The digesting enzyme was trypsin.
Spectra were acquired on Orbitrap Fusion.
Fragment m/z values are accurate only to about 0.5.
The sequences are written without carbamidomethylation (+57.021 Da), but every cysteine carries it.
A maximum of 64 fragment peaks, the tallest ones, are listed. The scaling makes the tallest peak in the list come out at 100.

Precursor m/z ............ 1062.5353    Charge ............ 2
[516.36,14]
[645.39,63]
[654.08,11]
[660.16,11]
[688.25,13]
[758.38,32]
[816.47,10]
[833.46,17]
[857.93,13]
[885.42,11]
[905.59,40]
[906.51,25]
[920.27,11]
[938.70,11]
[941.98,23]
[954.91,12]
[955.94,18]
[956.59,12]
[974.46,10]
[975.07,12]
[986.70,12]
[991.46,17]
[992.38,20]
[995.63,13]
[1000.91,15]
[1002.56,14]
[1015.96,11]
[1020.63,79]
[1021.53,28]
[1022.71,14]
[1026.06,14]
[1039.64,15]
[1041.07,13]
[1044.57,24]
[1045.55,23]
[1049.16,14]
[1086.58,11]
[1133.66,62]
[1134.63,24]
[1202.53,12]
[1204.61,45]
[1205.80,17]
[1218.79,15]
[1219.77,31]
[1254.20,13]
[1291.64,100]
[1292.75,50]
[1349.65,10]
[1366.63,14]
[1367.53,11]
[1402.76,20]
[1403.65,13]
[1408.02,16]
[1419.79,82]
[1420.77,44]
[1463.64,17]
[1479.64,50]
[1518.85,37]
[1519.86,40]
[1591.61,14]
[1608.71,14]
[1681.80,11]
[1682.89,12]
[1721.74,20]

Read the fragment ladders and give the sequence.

A neutral mass of 2123.056 Da follows from the precursor at m/z 1062.5353 with charge 2+.

The y series goes from the C-terminus, and its starting value is water plus a proton (19.018):
y(n) 516.36: +497.34 = a gap, not read here
y(n) 645.39: +129.03 = E
y(n) 758.38: +112.99 = L/I
y(n) 905.59: +147.21 = F
y(n) 1020.63: +115.04 = D
y(n) 1133.66: +113.03 = L/I
y(n) 1204.61: +70.95 = A
y(n) 1291.64: +87.03 = S
y(n) 1419.79: +128.15 = K/Q
y(n) 1518.85: +99.06 = V
y(n) 1681.80: +162.95 = Y
Taking the last y ion from MH+ leaves 442.26 = a gap, not read here

b fragments, read from the N-terminus, starting with one proton (1.007):
b(n) 833.46: +832.45 = a gap, not read here
b(n) 920.27: +86.81 = S
b(n) 991.46: +71.19 = A
b(n) 1219.77: +228.31 = a gap consistent with D + L/I, or E + V, or M + P, or N + N
b(n) 1366.63: +146.86 = F
b(n) 1479.64: +113.01 = L/I
b(n) 1608.71: +129.07 = E
b(n) 1721.74: +113.03 = L/I
MH+ - H2O - last b ion: 384.31 = a gap, not read here

Combined: [442.26]YV(K/Q)SALDFLEL[384.31]. These steps give only the mass of each gap. Leu and Ile weigh the same, so both are written L.

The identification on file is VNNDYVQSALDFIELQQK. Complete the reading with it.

VNND accounts for the 442.26 gap (calc. 442.181).
QQK accounts for the 384.31 gap (calc. 384.212).
Whole peptide: calculated 2123.053 Da, measured 2123.056.

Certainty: near certain
Interpreted peaks: 516.36: y4, 645.39: y5, 688.25: b6-NH3, 758.38: y6, 816.47: b7-NH3, 833.46: b7, 905.59: y7, 906.51: y7 isotope, 920.27: b8, 955.94: y16++, 974.46: b9-NH3, 991.46: b9, 1002.56: y8-H2O, 1020.63: y8, 1021.53: y8 isotope, 1086.58: b10-H2O, 1133.66: y9, 1134.63: y9 isotope, 1202.53: b11-NH3, 1204.61: y10, 1205.80: y10 isotope, 1219.77: b11, 1291.64: y11, 1292.75: y11 isotope, 1349.65: b12-NH3, 1366.63: b12, 1367.53: b12 isotope, 1402.76: y12-NH3, 1403.65: y12-NH3 isotope, 1419.79: y12, 1420.77: y12 isotope, 1479.64: b13, 1518.85: y13, 1519.86: y13 isotope, 1591.61: b14-NH3, 1608.71: b14, 1681.80: y14, 1682.89: y14 isotope, 1721.74: b15